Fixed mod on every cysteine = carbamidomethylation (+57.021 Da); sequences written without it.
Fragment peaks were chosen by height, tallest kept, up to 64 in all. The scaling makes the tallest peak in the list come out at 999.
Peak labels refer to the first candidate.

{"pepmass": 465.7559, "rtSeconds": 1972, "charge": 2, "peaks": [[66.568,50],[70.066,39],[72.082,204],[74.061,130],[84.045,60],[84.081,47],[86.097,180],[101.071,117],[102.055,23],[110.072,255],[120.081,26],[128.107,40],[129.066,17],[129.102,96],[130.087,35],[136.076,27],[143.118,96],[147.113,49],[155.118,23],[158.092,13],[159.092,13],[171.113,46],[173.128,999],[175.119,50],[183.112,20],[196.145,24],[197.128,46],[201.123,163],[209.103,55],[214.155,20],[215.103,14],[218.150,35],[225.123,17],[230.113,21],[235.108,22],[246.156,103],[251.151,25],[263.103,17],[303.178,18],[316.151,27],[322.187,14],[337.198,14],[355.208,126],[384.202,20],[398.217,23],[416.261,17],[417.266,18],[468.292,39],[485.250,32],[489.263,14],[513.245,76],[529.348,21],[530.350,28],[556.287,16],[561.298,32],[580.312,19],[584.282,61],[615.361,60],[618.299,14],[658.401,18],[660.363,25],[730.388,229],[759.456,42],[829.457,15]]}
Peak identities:
147.113,y1
218.150,y2
355.208,y3
468.292,y4
615.361,y5
730.388,y6
829.457,y7
201.123,b2
316.151,b3
129.102,y1-H2O
130.087,y1-NH3
337.198,y3-H2O
183.112,b2-H2O
74.061,a1
173.128,a2
209.103,int. HA
215.103,int. VD
235.108,int. DF-CO
251.151,int. LH
263.103,int. DF
322.187,int. LHA
398.217,int. FLH
513.245,int. DFLH
72.082,imm. V
84.081,imm. K-NH3
86.097,imm. L/I
110.072,imm. H
120.081,imm. F
Proposed peptides:
1. TVDFLHAK | very strong
Modified residues: none
Chemical formula: C43H67N11O12
Monoisotopic mass: 929.4971 Da
Mass error: +0.2 ppm
Matched intensity: 71%
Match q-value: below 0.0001
Residues the ladder does not order: none

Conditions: organism=Myxococcus xanthus DK 1622. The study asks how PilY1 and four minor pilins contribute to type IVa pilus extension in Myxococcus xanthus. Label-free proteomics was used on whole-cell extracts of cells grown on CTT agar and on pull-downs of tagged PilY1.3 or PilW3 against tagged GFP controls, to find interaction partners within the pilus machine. Experimental condition: strain: DK1622 derivative. The proteins underwent trypsin digestion. The instrument in this experiment was Q Exactive.